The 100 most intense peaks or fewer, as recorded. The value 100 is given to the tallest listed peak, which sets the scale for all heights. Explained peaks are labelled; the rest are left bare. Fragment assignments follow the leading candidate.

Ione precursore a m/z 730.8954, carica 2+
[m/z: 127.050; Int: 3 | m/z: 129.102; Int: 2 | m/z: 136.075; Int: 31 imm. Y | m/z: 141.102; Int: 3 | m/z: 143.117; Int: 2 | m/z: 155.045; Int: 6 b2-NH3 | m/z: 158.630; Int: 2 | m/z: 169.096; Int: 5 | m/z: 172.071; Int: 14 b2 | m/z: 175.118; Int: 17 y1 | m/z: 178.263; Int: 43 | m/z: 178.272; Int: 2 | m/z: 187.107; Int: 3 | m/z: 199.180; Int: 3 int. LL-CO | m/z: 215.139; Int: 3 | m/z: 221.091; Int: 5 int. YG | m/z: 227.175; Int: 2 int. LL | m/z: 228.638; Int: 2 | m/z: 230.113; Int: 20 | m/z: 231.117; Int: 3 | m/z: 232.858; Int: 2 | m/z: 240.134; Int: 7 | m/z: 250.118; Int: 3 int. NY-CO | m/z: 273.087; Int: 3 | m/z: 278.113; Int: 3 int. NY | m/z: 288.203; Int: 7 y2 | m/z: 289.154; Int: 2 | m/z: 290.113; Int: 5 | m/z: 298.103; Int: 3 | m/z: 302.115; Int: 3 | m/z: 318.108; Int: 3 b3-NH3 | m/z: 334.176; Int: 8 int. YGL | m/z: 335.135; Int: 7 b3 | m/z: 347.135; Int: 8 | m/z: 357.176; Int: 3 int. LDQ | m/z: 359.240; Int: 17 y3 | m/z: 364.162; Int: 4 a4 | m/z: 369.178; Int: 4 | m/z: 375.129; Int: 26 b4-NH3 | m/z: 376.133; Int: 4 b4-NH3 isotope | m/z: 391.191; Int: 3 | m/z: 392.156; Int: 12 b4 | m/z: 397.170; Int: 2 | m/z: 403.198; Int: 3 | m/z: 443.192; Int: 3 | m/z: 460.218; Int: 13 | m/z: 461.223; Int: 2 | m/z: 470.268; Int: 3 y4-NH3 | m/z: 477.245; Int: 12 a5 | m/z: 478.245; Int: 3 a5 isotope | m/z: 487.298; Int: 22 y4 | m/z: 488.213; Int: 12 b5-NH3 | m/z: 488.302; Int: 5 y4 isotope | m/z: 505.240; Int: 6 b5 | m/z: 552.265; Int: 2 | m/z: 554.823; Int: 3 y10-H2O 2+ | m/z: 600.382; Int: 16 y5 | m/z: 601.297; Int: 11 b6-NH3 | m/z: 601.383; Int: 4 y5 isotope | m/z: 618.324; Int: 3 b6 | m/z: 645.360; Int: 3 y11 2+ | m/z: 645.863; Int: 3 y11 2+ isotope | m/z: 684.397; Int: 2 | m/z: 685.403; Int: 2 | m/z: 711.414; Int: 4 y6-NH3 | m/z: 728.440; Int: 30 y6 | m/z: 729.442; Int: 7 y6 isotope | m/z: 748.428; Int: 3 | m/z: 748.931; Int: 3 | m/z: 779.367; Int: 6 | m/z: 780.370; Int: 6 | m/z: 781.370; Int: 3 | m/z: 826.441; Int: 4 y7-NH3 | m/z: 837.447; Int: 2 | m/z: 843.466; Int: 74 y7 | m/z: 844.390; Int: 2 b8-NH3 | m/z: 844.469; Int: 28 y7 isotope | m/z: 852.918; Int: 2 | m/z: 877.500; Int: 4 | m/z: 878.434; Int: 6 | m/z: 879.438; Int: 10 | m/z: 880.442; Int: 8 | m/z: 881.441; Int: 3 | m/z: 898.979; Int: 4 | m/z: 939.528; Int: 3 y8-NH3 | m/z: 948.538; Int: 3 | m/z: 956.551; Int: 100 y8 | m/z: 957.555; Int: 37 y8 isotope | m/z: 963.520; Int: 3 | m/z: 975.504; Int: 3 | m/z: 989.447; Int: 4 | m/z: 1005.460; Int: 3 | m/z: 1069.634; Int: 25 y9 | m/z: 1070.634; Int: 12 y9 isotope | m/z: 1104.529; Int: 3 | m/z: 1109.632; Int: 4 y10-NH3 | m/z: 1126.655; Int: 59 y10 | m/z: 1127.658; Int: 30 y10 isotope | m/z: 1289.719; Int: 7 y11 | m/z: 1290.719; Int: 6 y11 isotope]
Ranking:
1. GNYGLLDQIQALR, probability 0.99
Modifications: none | Chemical formula: C64H105N19O20 | Precursor mass error: -1.4 ppm | Share of listed intensity explained: 75% | Bonds covered: 11 of 12 | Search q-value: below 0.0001 | Observed mass: 1459.776 Da

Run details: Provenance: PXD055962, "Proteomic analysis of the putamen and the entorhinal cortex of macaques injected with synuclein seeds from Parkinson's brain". The sample: organism: Papio (baboon). For digestion, trypsin was used. Instrument: Orbitrap Fusion Lumos (fragmentation by HCD).